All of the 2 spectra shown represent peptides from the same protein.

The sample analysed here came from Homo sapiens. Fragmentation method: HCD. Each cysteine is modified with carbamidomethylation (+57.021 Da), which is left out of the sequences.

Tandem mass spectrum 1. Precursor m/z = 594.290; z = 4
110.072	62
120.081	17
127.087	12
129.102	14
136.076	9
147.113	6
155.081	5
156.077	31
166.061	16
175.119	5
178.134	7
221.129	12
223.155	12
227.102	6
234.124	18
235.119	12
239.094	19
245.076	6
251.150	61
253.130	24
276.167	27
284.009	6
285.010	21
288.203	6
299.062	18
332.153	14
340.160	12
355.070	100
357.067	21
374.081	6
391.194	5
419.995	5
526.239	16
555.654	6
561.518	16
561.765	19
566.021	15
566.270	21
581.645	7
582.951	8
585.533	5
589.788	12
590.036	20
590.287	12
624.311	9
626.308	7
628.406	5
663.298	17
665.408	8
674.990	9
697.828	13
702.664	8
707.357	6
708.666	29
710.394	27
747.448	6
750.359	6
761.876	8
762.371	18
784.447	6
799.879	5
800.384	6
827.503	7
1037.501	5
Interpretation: LHTFESHKDEIFQVHWSPH 99%
Marked peaks: 156.08 -> y1 +H | 253.13 -> y2 +P | 340.16 -> y3 +S | 526.24 -> y4 +W | 663.30 -> y5 +H | 332.15 -> y5^2+ | 762.37 -> y6 +V | 1037.50 -> y8 +FQ | 697.83 -> y11^2+ +DEI | 761.88 -> y12^2+ +K | 582.95 -> y14^3+ +SH | 674.99 -> y16^3+ +FE | 708.67 -> y17^3+ +T | 566.02 -> y18^4+ +H | 251.15 -> b2 +LH | 235.12 -> y2-H2O | 223.16 -> a2 | 589.79 -> prec-H2O^4+ | 590.04 -> prec-NH3^4+ | 245.08 -> internal DE | 110.07 -> imm. H | 120.08 -> imm. F | 566.27 -> y18^4+ iso1 | 590.29 -> prec-NH3^4+ iso1

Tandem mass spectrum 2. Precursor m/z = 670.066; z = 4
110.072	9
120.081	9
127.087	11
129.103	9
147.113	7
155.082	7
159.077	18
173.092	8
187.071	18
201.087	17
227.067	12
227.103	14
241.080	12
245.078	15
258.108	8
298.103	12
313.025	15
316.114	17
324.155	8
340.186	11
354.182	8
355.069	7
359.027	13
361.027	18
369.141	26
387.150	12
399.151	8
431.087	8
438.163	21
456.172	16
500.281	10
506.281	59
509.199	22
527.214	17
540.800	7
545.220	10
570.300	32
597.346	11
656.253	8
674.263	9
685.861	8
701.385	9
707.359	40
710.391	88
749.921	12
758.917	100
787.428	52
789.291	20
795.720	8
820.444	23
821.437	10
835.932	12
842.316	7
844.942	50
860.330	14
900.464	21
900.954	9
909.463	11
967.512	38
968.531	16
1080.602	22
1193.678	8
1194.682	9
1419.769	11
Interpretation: EEQSAEDAEDGPPELLFIHGGHTAK 99%
Marked peaks: 147.11 -> y1 +K | 570.30 -> y6 | 707.36 -> y7 +H | 354.18 -> y7^2+ | 820.44 -> y8 +I | 967.51 -> y9 +F | 1080.60 -> y10 +L | 540.80 -> y10^2+ | 1193.68 -> y11 +L | 597.35 -> y11^2+ | 1419.77 -> y13 +PE | 710.39 -> y13^2+ | 758.92 -> y14^2+ +P | 506.28 -> y14^3+ | 787.43 -> y15^2+ +G | 844.94 -> y16^2+ +D | 909.46 -> y17^2+ +E | 387.15 -> b3 +EEQ | 545.22 -> b5 +SA | 674.26 -> b6 +E | 789.29 -> b7 +D | 860.33 -> b8 +A | 129.10 -> y1-H2O | 701.39 -> y13-H2O^2+ | 835.93 -> y16-H2O^2+ | 900.46 -> y17-H2O^2+ | 900.95 -> y17-NH3^2+ | 241.08 -> b2-H2O | 369.14 -> b3-H2O | 456.17 -> b4-H2O | 527.21 -> b5-H2O | 656.25 -> b6-H2O | 842.32 -> b8-H2O | 127.09 -> internal GP-CO | 155.08 -> internal GP | 159.08 -> internal SA | 173.09 -> internal TA | 187.07 -> internal DA | 201.09 -> internal AE | 227.07 -> internal ED-H2O | 227.10 -> internal PE | 245.08 -> internal ED | 258.11 -> internal EQ | 298.10 -> internal AED-H2O | 316.11 -> internal AED | 324.16 -> internal PPE | 340.19 -> internal PEL | 399.15 -> internal EDGP | 110.07 -> imm. H | 120.08 -> imm. F | 1194.68 -> y11 iso1

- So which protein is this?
  Histone-binding protein RBBP7 (RBBP7, Q16576).

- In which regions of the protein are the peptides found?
  LHTFESHKDEIFQVHWSPH (309-327), EEQSAEDAEDGPPELLFIHGGHTAK (351-375).

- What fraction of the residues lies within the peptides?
  The peptides include 44 of the 425 residues of the protein (10%).